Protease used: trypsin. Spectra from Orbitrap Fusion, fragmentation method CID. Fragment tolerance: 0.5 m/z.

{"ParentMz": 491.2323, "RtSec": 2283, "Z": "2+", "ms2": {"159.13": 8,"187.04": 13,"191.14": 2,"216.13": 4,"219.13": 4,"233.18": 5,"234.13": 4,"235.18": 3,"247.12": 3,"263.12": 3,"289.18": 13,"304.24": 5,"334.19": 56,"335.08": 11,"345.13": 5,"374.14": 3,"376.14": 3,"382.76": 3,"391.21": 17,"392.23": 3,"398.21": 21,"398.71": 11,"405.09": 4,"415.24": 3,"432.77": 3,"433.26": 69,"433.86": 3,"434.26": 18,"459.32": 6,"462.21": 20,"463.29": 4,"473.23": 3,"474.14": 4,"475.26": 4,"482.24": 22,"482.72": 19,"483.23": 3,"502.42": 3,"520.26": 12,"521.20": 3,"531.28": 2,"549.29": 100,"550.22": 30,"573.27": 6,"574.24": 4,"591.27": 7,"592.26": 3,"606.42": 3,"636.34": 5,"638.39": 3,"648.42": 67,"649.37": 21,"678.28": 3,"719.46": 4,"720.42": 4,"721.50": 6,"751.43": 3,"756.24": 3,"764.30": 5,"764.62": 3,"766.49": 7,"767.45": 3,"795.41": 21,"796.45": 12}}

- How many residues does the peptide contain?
  Peptide length = 9 residues.

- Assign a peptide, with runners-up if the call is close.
  DAFVSASER - 99%

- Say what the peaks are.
  * 159.13 = a2
* 187.04 = b2
* 304.24 = y2
* 334.19 = b3
* 374.14 = y3-NH3
* 391.21 = y3
* 392.23 = y3 13C
* 398.21 = y7++
* 415.24 = b4-H2O
* 433.26 = b4
* 462.21 = y4
* 463.29 = y4 13C
* 482.24 = precursor-H2O++
* 520.26 = b5
* 521.20 = b5 13C
* 531.28 = y5-H2O
* 549.29 = y5
* 550.22 = y5 13C
* 573.27 = b6-H2O
* 591.27 = b6
* 592.26 = b6 13C
* 648.42 = y6
* 649.37 = y6 13C
* 678.28 = b7
* 795.41 = y7
* 796.45 = y7 13C

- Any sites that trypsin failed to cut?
  None.